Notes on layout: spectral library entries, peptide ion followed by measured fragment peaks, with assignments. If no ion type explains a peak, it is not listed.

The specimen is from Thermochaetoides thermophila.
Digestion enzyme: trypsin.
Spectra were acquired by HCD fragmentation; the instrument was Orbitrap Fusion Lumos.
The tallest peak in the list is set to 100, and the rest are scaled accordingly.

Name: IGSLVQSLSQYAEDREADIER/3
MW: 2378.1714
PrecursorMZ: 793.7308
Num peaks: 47
185.1647 5 internal LV-CO
201.1232 7 internal SL
213.1598 3 internal LV
216.0979 3 internal QS
228.1342 5 internal VQ
230.1497 2 a3
240.1341 26 b3-H2O
258.1447 32 b3
343.2338 13 a4
353.2184 11 b4-H2O
357.2134 16 internal GSLV
371.2289 8 b4
417.2455 30 y3
442.3023 6 a5
444.7302 7 y7²⁺
452.2868 4 b5-H2O
470.2970 4 b5
502.2435 3 y8²⁺
602.2837 4 y10²⁺
603.3087 4 y5
683.8145 6 y11²⁺
732.3517 3 y6
739.3314 2 y12-NH3²⁺
747.8441 5 y12²⁺
788.0613 2 precursor-NH3³⁺
791.3600 31 y13²⁺
847.9017 22 y14²⁺
882.4117 3 y15-H2O²⁺
882.9113 4 y15-NH3²⁺
888.4525 8 y7
891.4176 75 y15²⁺
946.4414 14 y16-H2O²⁺
946.9365 48 y16-NH3²⁺
955.4467 100 y16²⁺
995.9764 2 y17-H2O²⁺
996.4736 5 y17-NH3²⁺
1003.4770 2 y8
1004.9810 66 y17²⁺
1061.5228 7 y18²⁺
1062.0244 11 y18²⁺ 13C
1105.0380 8 y19²⁺
1115.4987 2 y9-NH3
1125.0424 4 y20-NH3²⁺
1133.5486 23 y20²⁺
1186.5306 4 y10-NH3
1349.5927 3 y11-NH3
1564.6857 3 y13-NH3
Probability: 99%